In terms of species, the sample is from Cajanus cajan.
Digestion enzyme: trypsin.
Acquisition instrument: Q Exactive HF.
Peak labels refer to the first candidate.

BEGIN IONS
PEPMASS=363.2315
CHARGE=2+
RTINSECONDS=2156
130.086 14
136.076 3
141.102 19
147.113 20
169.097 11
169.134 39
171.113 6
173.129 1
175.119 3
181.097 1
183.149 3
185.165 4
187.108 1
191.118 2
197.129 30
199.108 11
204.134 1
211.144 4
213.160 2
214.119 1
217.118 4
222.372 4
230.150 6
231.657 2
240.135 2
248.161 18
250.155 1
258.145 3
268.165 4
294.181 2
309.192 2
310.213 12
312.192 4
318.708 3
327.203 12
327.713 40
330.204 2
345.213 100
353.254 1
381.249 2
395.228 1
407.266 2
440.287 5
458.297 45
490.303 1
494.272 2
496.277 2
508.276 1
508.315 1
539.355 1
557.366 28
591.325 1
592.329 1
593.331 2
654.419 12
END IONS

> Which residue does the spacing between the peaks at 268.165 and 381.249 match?
The match is leucine or isoleucine (L/I): gap 113.084, residue mass 113.084.

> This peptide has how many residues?
Residues: 7.

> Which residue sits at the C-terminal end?
Lysine, i.e. K.

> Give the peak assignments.
147.113,y1 +K
248.161,y2 +T
345.213,y3 +P
458.297,y4 +L
557.366,y5 +V
654.419,y6 +P
327.713,y6^2
169.097,b2 +AP
268.165,b3 +V
381.249,b4 +L
130.086,y1-17
230.150,y2-18
327.203,y3-18
440.287,y4-18
539.355,y5-18
318.708,y6-18^2
250.155,b3-18
141.102,a2
353.254,a4
169.134,internal PV-28
171.113,internal PT-28
181.097,internal PT-18
183.149,internal LP-28
185.165,internal VL-28
197.129,internal PV
199.108,internal PT
211.144,internal LP
213.160,internal VL
294.181,internal LPT-18
310.213,internal PVL
312.192,internal LPT
407.266,internal PVLP
508.315,internal PVLPT

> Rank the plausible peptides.
- APVLPTK (high)

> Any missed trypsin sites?
No, none.

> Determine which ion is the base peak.
Identity of m/z 345.213: y3 - the last 3 residues (PTK), charge 1+.

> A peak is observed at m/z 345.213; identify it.
Identity of m/z 345.213: y3 - the last 3 residues (PTK), charge 1+.

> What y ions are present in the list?
y1, y2, y3, y4, y5 and y6.